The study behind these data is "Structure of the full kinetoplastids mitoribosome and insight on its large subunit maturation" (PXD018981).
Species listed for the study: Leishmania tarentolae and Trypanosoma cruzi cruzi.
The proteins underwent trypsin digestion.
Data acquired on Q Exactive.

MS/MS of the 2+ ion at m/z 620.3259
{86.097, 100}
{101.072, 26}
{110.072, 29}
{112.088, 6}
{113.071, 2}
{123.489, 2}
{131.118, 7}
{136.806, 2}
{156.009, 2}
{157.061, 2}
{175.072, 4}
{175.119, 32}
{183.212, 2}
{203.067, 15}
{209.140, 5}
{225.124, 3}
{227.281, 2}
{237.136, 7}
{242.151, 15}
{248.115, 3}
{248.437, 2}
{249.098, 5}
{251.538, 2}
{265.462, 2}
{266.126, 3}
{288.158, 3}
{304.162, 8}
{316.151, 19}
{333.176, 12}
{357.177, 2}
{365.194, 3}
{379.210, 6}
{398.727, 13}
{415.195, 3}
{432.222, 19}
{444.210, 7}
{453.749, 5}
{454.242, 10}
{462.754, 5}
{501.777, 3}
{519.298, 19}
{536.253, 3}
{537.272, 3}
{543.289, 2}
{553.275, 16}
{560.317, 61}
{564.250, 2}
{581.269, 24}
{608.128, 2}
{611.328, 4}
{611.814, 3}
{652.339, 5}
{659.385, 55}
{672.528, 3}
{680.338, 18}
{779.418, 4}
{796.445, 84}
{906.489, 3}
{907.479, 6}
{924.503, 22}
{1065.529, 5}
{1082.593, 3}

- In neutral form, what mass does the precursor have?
  In daltons, 1238.637, from (m/z − 1.00728) × 2.

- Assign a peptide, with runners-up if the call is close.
    SDIQHVKQER (almost certain)

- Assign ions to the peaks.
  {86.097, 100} [Imm-L/I]
{101.072, 26} [Imm-Q]
{110.072, 29} [Imm-H]
{112.088, 6} [Imm-R-NH3]
{113.071, 2} [unknown]
{123.489, 2} [unknown]
{131.118, 7} [unknown]
{136.806, 2} [unknown]
{156.009, 2} [unknown]
{157.061, 2} [unknown]
{175.072, 4} [a2]
{175.119, 32} [y1]
{183.212, 2} [unknown]
{203.067, 15} [b2]
{209.140, 5} [internal-HV-CO]
{225.124, 3} [unknown]
{227.281, 2} [unknown]
{237.136, 7} [internal-HV]
{242.151, 15} [internal-IQ]
{248.115, 3} [unknown]
{248.437, 2} [unknown]
{249.098, 5} [unknown]
{251.538, 2} [unknown]
{265.462, 2} [unknown]
{266.126, 3} [internal-QH]
{288.158, 3} [a3]
{304.162, 8} [y2]
{316.151, 19} [b3]
{333.176, 12} [unknown]
{357.177, 2} [internal-DIQ]
{365.194, 3} [internal-QHV]
{379.210, 6} [internal-IQH]
{398.727, 13} [y6(2+)]
{415.195, 3} [y3-NH3]
{432.222, 19} [y3]
{444.210, 7} [b4]
{453.749, 5} [y7-H2O(2+)]
{454.242, 10} [y7-NH3(2+)]
{462.754, 5} [y7(2+)]
{501.777, 3} [unknown]
{519.298, 19} [y8(2+)]
{536.253, 3} [unknown]
{537.272, 3} [unknown]
{543.289, 2} [y4-NH3]
{553.275, 16} [a5]
{560.317, 61} [y4]
{564.250, 2} [unknown]
{581.269, 24} [b5]
{608.128, 2} [unknown]
{611.328, 4} [p-H2O(2+)]
{611.814, 3} [p-NH3(2+)]
{652.339, 5} [a6]
{659.385, 55} [y5]
{672.528, 3} [unknown]
{680.338, 18} [b6]
{779.418, 4} [y6-NH3]
{796.445, 84} [y6]
{906.489, 3} [y7-H2O]
{907.479, 6} [y7-NH3]
{924.503, 22} [y7]
{1065.529, 5} [b9]
{1082.593, 3} [unknown]

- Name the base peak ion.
  m/z 86.097 is Imm-L/I: the immonium ion of leucine or isoleucine.

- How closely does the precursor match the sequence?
  By calculation the m/z is 620.3257, which means an error of +0.4 ppm.

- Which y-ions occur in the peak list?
  y1, y2, y3, y4, y5, y6, y7 and y8.

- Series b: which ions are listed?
  b2, b3, b4, b5, b6 and b9.